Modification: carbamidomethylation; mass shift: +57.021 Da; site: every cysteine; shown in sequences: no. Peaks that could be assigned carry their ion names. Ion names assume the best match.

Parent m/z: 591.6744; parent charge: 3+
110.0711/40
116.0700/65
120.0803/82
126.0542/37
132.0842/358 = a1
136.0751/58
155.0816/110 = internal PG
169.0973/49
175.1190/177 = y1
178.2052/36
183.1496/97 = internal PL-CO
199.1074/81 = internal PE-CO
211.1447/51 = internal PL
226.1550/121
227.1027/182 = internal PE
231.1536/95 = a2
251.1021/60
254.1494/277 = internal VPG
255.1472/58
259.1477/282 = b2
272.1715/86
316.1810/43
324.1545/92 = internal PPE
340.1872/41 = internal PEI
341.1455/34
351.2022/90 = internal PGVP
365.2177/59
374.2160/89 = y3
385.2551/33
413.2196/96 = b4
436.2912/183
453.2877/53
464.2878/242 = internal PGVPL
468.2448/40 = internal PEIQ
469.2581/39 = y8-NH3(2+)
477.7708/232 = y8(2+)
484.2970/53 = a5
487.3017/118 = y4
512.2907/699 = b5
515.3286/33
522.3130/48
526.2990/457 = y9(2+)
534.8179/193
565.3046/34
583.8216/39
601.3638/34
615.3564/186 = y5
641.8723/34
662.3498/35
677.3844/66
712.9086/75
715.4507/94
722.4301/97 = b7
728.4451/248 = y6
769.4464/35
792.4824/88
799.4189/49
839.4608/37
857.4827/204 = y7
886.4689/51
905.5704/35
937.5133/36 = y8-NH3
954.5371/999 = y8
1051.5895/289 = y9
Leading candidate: [+28.0313]-MVPGVPLPPEIQLAQR (0.90)
Formula: C81H137N21O21S
Precursor mass error: -0.3 ppm
Explained intensity: 74%
Cleavages seen: 11 of 15
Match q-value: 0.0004
From protein: Ribosomal RNA processing protein 1 homolog A (Rrp1, P56183)
Position in protein: 1-16

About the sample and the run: The sample under study is from Mus musculus. Conditions of this sample: strain: C57BL/6; material: primary cortical neurons (embryonic, 7 days in vitro); medium: neurobasal medium with B27; extract: N-terminal peptide enrichment (TAILS); fraction: fraction 2. Proteins were subjected to digestion with trypsin. Data were collected with HCD fragmentation on LTQ Orbitrap.